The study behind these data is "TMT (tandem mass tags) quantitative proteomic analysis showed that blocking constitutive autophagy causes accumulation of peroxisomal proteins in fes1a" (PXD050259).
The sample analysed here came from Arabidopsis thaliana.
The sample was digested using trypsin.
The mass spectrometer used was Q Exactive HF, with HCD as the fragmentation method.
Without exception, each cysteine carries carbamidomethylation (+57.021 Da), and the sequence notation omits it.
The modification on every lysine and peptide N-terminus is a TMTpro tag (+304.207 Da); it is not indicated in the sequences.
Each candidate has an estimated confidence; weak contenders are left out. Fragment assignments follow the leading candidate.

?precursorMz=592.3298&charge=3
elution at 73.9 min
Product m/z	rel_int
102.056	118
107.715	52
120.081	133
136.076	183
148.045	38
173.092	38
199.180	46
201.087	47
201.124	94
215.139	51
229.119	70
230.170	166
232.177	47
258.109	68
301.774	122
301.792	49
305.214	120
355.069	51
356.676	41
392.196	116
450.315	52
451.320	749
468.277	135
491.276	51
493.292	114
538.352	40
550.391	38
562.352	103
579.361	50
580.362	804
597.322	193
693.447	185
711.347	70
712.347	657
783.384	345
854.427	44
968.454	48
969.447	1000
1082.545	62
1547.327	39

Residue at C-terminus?
Lysine, symbol K.

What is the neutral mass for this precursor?
1773.968 Da, where the mass equals 3 times (m/z − 1.00728).

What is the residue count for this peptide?
Residues: 10.

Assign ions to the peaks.
451.320: y1 +K; 580.362: y2 +E; 693.447: y3 +L; 468.277: b1 +Y; 597.322: b2 +E; 712.347: b3 +D; 783.384: b4 +A; 854.427: b5 +A; 969.447: b6 +D; 562.352: y2-H2O; 201.124: int DL-CO; 229.119: int DL; 258.109: int DAA; 102.056: Imm-E; 136.076: Imm-Y; 305.214: intact tag

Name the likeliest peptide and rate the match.
YEDAADLLEK
ID confidence: 99%

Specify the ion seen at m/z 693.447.
The peak at m/z 693.447 belongs to y3, i.e. the last 3 residues (LEK), charge 1+.

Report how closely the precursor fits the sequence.
Against the calculated m/z of 592.3288, the error is +1.7 ppm.

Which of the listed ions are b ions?
b1, b2, b3, b4, b5 and b6.